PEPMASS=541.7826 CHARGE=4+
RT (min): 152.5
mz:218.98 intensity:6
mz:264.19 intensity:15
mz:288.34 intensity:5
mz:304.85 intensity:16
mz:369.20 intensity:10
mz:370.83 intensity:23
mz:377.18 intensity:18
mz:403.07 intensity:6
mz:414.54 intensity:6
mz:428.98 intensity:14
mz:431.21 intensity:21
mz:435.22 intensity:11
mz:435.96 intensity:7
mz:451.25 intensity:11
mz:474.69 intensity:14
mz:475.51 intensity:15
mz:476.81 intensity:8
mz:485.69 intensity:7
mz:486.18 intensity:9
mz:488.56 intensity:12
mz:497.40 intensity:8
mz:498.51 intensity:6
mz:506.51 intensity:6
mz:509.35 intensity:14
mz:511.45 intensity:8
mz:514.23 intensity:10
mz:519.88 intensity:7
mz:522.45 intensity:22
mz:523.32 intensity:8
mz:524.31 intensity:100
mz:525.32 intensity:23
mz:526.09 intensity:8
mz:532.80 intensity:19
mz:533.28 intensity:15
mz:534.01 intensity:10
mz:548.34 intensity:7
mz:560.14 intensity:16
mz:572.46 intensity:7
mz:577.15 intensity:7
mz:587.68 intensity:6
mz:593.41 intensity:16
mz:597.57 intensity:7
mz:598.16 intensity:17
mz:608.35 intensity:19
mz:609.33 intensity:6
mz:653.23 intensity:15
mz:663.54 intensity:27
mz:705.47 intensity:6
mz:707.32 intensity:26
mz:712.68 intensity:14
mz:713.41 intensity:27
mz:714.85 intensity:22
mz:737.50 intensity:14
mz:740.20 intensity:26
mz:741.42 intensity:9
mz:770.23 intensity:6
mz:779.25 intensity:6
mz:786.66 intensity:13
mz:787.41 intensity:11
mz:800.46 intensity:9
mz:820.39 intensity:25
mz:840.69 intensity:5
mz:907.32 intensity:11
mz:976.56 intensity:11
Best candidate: (+304.21)-FGVEQDVDMVFASFIR
Confidence in the match: 0.99
Bond coverage: 10 of 15; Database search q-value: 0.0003; Source protein: Pyruvate kinase PKM (Pkm, P52480); Order not fixed by the main ion series: F1-G2, Q5-D8, I15-R16
Ions assigned:
  288.34 y2+
  370.83 y6++
  435.22 y3+
  476.81 y8-H2O++
  486.18 y8++
  509.35 b2+
  522.45 y4+
  523.32 y4+ isotope
  593.41 y5+
  598.16 b8++
  608.35 b3+
  609.33 b3+ isotope
  663.54 b9++
  705.47 y12-H2O++
  714.85 y12++
  737.50 b4+
  779.25 y13++
  786.66 b11++

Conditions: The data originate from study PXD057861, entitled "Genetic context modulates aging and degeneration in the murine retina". The sample comes from Mus musculus. Sample details: material: retina; mixed conditions: nine mouse strains at 4, 12 and 18 months, both sexes, plus pooled carrier channel. Protease: trypsin. These are CID spectra acquired on Orbitrap Eclipse. Expect fragment mass errors of up to 0.5 m/z.